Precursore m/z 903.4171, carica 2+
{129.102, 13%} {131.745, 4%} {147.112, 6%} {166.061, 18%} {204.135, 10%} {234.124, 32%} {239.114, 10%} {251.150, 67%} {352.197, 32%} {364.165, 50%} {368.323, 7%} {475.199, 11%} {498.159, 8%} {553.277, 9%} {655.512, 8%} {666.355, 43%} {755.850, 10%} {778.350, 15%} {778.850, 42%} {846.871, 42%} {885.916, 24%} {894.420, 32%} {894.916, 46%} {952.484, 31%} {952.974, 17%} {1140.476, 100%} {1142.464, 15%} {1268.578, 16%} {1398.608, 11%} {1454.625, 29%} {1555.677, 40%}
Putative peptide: IHTGEKPYEC(+57.02)VQC(+57.02)GK
Assignment confidence: 40%
Not ruled out: IHTGEKPYIC(+57.02)NEC(+57.02)GK (30%); IHTGEKPYLC(+57.02)NEC(+57.02)GK (5%); IHTGEKPYVC(+57.02)QEC(+57.02)GK (5%)
Annotated peaks (top candidate): 1140.476 is y9; 251.150 is b2; 364.165 is y3; 894.916 is prec-NH3 2+; 666.355 is b6; 846.871 is y14 2+; 1555.677 is y13; 352.197 is b3; 894.420 is prec-H2O 2+; 1454.625 is y12; 1268.578 is y10; 778.350 is y13 2+; 129.102 is y1-H2O; 475.199 is y4-NH3; 204.135 is y2; 239.114 is HT internal; 147.112 is y1

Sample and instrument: The sample was sourced from Homo sapiens. Conditions of this sample: run type: fraction series; strain: MHCC97H; material: cells; health: hepatocellular carcinoma; method: Q Exactive, data-dependent LC-MS/MS; fraction: fraction 22. Fragmentation technique: HCD.